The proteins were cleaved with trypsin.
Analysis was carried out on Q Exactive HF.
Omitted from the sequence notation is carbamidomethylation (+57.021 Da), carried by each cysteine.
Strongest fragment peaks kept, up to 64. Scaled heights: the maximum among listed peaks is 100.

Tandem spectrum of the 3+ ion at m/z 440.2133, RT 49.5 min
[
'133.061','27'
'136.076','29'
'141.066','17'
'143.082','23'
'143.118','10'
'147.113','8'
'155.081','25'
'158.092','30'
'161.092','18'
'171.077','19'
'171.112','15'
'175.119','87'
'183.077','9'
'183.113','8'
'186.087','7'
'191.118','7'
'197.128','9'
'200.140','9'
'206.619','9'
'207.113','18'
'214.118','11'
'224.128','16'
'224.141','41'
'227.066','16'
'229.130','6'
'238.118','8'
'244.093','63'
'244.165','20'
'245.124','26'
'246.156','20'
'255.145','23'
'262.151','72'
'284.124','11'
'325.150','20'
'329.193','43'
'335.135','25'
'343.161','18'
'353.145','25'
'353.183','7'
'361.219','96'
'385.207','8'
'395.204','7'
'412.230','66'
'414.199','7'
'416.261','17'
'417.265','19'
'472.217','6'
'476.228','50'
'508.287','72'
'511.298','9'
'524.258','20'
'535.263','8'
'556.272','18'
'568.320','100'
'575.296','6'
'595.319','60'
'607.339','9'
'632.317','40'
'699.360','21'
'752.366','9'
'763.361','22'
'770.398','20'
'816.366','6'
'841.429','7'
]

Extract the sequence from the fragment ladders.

Precursor (3+) at m/z 440.2133: neutral mass 1317.618 Da.

Starting from water plus a proton (19.018), the y series reads from the C-terminus:
y1 175.119: +156.101 = R
y3 329.193: +154.074 = perhaps G + P (order unknown)
y4 476.228: +147.035 = M(+15.99)
y5 575.296: +99.068 = V
y6 632.317: +57.021 = G
y7 763.361: +131.044 = M
Last y ion to whole peptide (MH+): 555.26 = residues left unassigned

For the b series, read from the N-terminus and start from a proton (1.007):
b2 244.093: +243.086 = perhaps D + Q, or E + N, or G + W (order unknown)
b3 343.161: +99.068 = V
b4 414.199: +71.038 = A
b6 556.272: +142.073 = a mass that would fit A + A

That gives [243.086]VA[142.073]MGVM(ox)[154.074]R; these steps do not settle the rest.

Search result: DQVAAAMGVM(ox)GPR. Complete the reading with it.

DQ weighs 243.086, for the gap of 243.086.
AA weighs 142.074, for the gap of 142.073.
GP weighs 154.074, for the gap of 154.074.
Whole peptide: calculated 1317.617 Da, measured 1317.618.

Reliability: almost certain
Peak assignments: 568.320 = y(6)-CH4SO; 175.119 = y(1); 412.230 = y(4)-CH4SO; 244.093 = b(2); 476.228 = y(4); 329.193 = y(3); 632.317 = y(6); 158.092 = y(1)-NH3; 255.145 = y(2)-NH3; 763.361 = y(7); 699.360 = y(7)-CH4SO; 325.150 = b(3)-H2O; 770.398 = y(8)-CH4SO; 343.161 = b(3); 556.272 = b(6); 227.066 = b(2)-NH3; 214.118 = internal AAA; 511.298 = y(5)-CH4SO; 841.429 = y(9)-CH4SO; 414.199 = b(4); 575.296 = y(5)